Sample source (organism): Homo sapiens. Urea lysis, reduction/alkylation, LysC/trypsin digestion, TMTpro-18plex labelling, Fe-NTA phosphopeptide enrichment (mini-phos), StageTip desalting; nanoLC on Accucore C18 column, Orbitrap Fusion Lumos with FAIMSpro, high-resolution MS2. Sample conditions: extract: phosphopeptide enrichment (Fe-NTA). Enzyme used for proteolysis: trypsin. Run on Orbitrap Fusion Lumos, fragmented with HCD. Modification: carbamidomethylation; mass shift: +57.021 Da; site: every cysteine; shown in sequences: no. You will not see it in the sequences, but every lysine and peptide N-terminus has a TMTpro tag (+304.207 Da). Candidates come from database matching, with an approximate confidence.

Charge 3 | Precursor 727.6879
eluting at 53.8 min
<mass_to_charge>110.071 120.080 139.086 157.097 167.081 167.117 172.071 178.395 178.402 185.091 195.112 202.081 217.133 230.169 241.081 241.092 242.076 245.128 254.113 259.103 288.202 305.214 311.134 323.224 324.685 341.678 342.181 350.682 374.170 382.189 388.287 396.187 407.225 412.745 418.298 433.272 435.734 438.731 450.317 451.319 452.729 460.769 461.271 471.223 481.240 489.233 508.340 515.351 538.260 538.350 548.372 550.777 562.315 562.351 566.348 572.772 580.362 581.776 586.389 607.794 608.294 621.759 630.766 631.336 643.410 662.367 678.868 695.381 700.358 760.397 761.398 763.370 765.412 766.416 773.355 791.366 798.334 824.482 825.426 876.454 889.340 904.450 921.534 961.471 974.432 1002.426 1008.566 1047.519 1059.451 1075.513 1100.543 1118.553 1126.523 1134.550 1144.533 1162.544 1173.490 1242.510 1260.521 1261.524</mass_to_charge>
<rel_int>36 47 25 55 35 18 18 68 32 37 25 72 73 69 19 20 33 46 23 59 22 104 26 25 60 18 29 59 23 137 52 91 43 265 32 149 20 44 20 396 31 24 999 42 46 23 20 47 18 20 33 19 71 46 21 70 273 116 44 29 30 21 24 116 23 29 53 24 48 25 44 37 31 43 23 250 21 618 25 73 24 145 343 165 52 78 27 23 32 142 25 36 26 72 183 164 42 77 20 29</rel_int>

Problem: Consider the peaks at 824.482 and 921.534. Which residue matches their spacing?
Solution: The residue mass of proline (P) is 97.053, which matches the gap of 97.052.

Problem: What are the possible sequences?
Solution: QES(+79.97)CLGNSPPFEK
Confidence: 99%

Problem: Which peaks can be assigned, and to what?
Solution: [(461.271, "y5^2"), (824.482, "y4"), (451.319, "y1"), (921.534, "y5"), (580.362, "y2"), (412.745, "y4^2"), (791.366, "b4-H3PO4"), (961.471, "b6-H3PO4"), (1162.544, "b8-H3PO4"), (433.272, "b1"), (904.450, "b5-H3PO4"), (1075.513, "b7-H3PO4"), (631.336, "b3-H3PO4"), (305.214, "cleaved tag"), (396.187, "internal-NSPP"), (1002.426, "b5"), (1242.510, "b8-H2O"), (217.133, "internal-PF-CO"), (202.081, "internal-NS"), (562.315, "b2"), (259.103, "internal-GNS"), (157.097, "internal-SP-CO"), (974.432, "a5"), (120.080, "Imm-F"), (245.128, "internal-PF"), (562.351, "y2-H2O"), (471.223, "internal-PPFE"), (1173.490, "b7"), (185.091, "internal-SP"), (167.081, "internal-SP-H2O"), (1059.451, "b6"), (1261.524, "b8+i"), (342.181, "internal-PPF"), (1008.566, "y6"), (195.112, "internal-PP"), (889.340, "b4"), (374.170, "internal-PFE"), (241.092, "internal-GNS-H2O"), (1260.521, "b8"), (172.071, "internal-GN"), (167.117, "internal-PP-CO")]

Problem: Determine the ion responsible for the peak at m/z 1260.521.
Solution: Identity of m/z 1260.521: b8 - the first 8 residues (QESCLGNS), charge 1+.

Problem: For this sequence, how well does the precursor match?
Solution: Computed m/z 727.6896, giving -2.4 ppm error.

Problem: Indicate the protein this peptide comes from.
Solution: Poly(ADP-ribose) glycohydrolase (PARG, Q86W56), residues 284 to 296.

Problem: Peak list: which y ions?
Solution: y1, y2, y4, y5 and y6.